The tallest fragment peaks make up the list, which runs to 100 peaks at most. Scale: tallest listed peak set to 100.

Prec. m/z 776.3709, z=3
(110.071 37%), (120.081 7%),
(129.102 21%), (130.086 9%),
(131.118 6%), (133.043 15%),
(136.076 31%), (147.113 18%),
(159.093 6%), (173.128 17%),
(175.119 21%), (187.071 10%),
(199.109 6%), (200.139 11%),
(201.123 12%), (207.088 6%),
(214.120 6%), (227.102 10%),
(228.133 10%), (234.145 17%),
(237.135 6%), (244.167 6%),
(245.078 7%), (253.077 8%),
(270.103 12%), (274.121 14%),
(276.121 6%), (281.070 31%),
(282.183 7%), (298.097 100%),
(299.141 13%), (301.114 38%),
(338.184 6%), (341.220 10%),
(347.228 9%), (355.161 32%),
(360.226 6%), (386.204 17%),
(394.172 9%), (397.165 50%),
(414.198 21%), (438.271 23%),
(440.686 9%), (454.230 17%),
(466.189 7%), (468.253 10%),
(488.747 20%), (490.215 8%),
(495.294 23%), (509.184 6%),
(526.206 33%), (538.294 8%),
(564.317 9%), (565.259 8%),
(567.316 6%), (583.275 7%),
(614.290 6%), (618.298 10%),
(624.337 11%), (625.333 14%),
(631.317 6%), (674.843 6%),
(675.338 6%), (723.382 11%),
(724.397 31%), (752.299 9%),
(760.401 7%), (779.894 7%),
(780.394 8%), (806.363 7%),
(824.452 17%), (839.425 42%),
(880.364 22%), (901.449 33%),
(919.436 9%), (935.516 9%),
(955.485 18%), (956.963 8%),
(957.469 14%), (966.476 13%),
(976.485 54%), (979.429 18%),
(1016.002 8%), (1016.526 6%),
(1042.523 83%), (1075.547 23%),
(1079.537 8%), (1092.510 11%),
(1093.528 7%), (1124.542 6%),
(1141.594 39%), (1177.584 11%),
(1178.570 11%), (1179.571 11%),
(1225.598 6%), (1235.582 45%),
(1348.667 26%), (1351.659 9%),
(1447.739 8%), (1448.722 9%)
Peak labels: 175.119 -> y1, 338.184 -> y2, 538.294 -> y4, 625.333 -> y5, 724.397 -> y6, 839.425 -> y7, 976.485 -> y8, 488.747 -> y8^2, 1075.547 -> y9, 1235.582 -> y10, 618.298 -> y10^2, 1348.667 -> y11, 674.843 -> y11^2, 1447.739 -> y12, 901.449 -> y15^2, 298.097 -> b2, 397.165 -> b3, 526.206 -> b4, 752.299 -> b6, 880.364 -> b7, 440.686 -> b7^2, 979.429 -> b8, 490.215 -> b8^2, 1092.510 -> b9, 779.894 -> y13-17^2, 956.963 -> y16-18^2, 957.469 -> y16-17^2, 133.043 -> a1, 270.103 -> a2, 173.128 -> int SI-28, 199.109 -> int EP-28, 200.139 -> int QV-28, 201.123 -> int SI, 227.102 -> int EP, 228.133 -> int QV, 237.135 -> int HV, 274.121 -> int IC[+57.0215], 341.220 -> int QVI, 355.161 -> int PEQ, 454.230 -> int PEQV, 567.316 -> int PEQVI, 110.071 -> H immonium, 136.076 -> Y immonium, 780.394 -> y13-17^2 M+1
Peptide call: C[+57.0215]HVEPEQVIC[+57.0215]VHDVSSIYR (0.99)
Mods: carbamidomethylation on C1 and carbamidomethylation on C10 | Calculated mass: 2326.0834 Da | Mass error: +3.2 ppm | Share of listed intensity explained: 56% | Bond coverage: 15 of 18 | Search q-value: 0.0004 | From protein: CTP synthase 1 (Ctps1, P70698) | Protein positions: 234-252 | Precursor neutral mass: 2326.091 Da | Specificity: one end was not made by the enzyme

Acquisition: The sample derives from Mus musculus. The digestion used trypsin. Setup: Orbitrap Exploris 480, HCD.